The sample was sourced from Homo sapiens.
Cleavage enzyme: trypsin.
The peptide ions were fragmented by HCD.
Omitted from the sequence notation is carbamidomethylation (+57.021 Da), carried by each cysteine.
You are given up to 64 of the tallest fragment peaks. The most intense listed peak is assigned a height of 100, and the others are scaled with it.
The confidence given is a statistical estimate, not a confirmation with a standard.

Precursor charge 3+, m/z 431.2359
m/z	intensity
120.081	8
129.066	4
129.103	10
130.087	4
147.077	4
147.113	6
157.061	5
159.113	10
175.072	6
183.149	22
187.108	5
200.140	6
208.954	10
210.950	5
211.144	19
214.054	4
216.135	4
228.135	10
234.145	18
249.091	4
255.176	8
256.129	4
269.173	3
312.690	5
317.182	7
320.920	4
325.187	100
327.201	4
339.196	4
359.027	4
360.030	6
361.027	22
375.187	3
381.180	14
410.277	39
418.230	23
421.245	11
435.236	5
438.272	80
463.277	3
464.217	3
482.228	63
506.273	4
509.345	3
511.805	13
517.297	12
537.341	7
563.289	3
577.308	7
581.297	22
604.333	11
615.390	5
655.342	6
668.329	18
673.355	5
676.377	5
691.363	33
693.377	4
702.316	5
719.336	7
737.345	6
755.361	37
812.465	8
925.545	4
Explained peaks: 147.113 y1 +K; 234.145 y2 +S; 381.180 y3 +M(+15.99); 482.228 y4 +T; 581.297 y5 +V; 668.329 y6 +S; 755.361 y7 +S; 211.144 b2 +PL; 325.187 b3 +N; 438.272 b4 +L; 537.341 b5 +V; 129.103 y1-H2O; 130.087 y1-NH3; 216.135 y2-H2O; 317.182 y3-CH4SO; 418.230 y4-CH4SO; 464.217 y4-H2O; 517.297 y5-CH4SO; 563.289 y5-H2O; 604.333 y6-CH4SO; 691.363 y7-CH4SO; 737.345 y7-H2O; 421.245 b4-NH3; 183.149 a2; 410.277 a4; 509.345 a5; 147.077 int(SS-CO); 157.061 int(SS-H2O); 159.113 int(VS-CO); 175.072 int(SS); 187.108 int(VS); 200.140 int(LN-CO); 228.135 int(LN); 249.091 int(TM(+15.99)); 327.201 int(NLV); 375.187 int(SSVT)
Sequence: PLNLVSSVTM(+15.99)SK [high]
Formula: C55H98N14O19S; Calculated mass: 1290.6853 Da; Precursor error: +0.4 ppm; From protein: Forkhead box protein P2 (FOXP2, O15409); Location: 422-433; Taxon: Homo sapiens; Measured neutral mass: 1290.686 Da; Order not shown by the fragments: P1-L2